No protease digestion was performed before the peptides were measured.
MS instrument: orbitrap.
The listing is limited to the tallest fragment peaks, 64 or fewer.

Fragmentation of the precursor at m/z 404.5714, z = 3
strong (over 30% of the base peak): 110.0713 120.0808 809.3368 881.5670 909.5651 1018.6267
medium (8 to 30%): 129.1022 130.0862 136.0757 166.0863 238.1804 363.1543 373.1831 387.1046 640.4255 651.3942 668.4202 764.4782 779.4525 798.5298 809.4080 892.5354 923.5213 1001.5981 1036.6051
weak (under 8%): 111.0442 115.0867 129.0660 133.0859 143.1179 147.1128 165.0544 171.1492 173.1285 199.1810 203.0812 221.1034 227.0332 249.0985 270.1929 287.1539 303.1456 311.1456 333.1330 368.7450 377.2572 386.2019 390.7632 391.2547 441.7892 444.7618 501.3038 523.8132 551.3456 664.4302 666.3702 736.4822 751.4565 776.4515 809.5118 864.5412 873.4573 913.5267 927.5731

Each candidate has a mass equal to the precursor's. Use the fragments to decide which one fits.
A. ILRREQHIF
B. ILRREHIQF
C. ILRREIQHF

C. Counting the matched b and y ions gives 4 for A, 4 for B and 7 for C.

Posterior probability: 99%
Peak labels: 166.0863 [y_1 +F]; 303.1456 [y_2 +H]; 270.1929 [b_4^2]; 668.4202 [b_5 +E]; 391.2547 [b_6^2 +I]; 909.5651 [b_7 +Q]; 523.8132 [b_8^2 +H]; 651.3942 [b_5-NH3]; 764.4782 [b_6-NH3]; 892.5354 [b_7-NH3]; 199.1810 [a_2]; 640.4255 [a_5]; 881.5670 [a_7]; 110.0713 [imm(H)]; 120.0808 [imm(F)]